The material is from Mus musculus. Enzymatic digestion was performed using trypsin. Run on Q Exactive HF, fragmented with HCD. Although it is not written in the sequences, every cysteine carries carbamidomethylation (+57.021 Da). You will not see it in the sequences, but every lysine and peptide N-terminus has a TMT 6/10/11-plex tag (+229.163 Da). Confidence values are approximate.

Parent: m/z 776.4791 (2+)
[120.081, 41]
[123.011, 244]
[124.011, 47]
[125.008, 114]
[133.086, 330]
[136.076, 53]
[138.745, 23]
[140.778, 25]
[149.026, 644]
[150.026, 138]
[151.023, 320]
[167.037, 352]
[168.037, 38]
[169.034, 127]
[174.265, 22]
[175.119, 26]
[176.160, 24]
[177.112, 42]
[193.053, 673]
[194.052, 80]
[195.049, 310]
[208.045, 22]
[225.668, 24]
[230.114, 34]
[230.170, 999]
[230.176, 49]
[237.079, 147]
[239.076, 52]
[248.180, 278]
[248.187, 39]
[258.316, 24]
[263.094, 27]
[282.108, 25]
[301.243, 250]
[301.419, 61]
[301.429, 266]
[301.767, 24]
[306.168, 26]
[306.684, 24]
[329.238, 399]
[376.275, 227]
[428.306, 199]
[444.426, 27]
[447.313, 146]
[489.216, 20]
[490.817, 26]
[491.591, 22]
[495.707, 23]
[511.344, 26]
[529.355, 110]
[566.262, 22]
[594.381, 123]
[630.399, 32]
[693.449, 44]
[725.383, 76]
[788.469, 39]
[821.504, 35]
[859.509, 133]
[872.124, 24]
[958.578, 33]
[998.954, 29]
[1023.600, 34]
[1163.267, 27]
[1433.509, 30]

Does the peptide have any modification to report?
No modifications to list.

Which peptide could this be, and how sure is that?
- VVTTTGAVFAK (prob. 0.99)

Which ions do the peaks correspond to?
376.275 = y1, 447.313 = y2, 594.381 = y3, 693.449 = y4, 821.504 = y6, 1023.600 = y8, 329.238 = b1, 428.306 = b2, 529.355 = b3, 630.399 = b4, 788.469 = b6, 859.509 = b7, 958.578 = b8, 511.344 = b3-H2O, 301.243 = a1, 230.114 = internal TGA, 120.081 = F immonium, 230.170 = intact tag

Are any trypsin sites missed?
There are none.